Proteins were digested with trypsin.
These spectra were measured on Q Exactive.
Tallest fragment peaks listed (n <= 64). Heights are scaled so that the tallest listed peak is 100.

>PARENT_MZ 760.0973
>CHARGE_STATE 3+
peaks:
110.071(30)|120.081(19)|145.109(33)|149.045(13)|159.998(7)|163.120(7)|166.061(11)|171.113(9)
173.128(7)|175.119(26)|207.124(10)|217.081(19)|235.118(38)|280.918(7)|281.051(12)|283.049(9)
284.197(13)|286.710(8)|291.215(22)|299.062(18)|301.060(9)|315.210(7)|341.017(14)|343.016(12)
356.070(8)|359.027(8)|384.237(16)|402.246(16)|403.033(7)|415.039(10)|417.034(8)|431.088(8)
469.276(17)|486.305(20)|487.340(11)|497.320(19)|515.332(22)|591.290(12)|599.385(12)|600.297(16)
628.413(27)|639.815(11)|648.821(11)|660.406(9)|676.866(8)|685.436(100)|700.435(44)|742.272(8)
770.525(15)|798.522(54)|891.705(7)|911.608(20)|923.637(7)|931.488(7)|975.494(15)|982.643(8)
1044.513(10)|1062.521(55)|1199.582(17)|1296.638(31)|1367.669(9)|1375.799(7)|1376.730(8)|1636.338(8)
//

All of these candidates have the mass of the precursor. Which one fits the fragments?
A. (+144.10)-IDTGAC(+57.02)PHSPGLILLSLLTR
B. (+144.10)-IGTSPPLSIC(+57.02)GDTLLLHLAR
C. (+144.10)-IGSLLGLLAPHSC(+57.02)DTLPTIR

Result: C, (+144.10)-IGSLLGLLAPHSC(+57.02)DTLPTIR.

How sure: high
Assignments:
110.07	imm H
145.11	intact tag
171.11	int. LG
175.12	y1
207.12	int. PH-CO
217.08	int. DT
235.12	int. PH
284.20	int. LLG
315.21	b2
384.24	b3-H2O
402.25	b3
469.28	y4-NH3
486.31	y4
497.32	b4-H2O
515.33	b4
591.29	y10-H2O 2+
599.39	y5
600.30	y10 2+
628.41	b5
639.82	y11-H2O 2+
648.82	y11 2+
685.44	b6
700.44	y6
770.53	a7
798.52	b7
911.61	b8
975.49	y8
982.64	b9
1044.51	y9-H2O
1062.52	y9
1199.58	y10
1296.64	y11
1367.67	y12